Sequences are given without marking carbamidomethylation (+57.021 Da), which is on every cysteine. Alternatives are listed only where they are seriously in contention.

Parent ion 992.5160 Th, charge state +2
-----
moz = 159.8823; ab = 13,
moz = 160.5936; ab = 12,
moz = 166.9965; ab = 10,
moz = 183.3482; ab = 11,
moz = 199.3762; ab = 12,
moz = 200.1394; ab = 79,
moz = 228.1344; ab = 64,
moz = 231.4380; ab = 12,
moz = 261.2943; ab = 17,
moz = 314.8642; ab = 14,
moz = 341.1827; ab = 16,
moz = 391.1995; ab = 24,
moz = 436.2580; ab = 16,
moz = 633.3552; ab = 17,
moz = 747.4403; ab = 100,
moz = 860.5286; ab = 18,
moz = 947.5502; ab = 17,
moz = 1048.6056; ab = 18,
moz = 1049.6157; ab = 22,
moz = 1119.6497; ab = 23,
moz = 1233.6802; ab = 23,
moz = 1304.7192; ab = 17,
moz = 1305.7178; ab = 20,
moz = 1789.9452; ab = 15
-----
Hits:
* NIYSMAANATSLPATALFK, probability 0.99
Modified residues: none | Precursor error: +2.0 ppm | Matched intensity: 78% | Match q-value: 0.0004 | Protein match: Hypothetical lipoprotein (Fjoh_0092, A5FNU6) | Location: 280-298 | Taxon: Flavobacterium johnsoniae | Precursor neutral mass: 1983.017 Da
Peaks accounted for: a2 = 200.1394, b2 = 228.1344, internal-PATA = 341.1827, b3 = 391.1995, y6-NH3 = 633.3552, y7 = 747.4403, y8 = 860.5286, y9 = 947.5502, y10 = 1048.6056, y10 iso1 = 1049.6157, y11 = 1119.6497, y12 = 1233.6802, y13 = 1304.7192, y13 iso1 = 1305.7178

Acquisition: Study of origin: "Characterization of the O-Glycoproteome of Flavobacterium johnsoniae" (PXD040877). The material is from Flavobacterium johnsoniae UW101. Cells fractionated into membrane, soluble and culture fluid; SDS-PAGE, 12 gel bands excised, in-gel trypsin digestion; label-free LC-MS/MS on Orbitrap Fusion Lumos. Proteins were cut into peptides with trypsin. The peptides were measured on Orbitrap Fusion Lumos.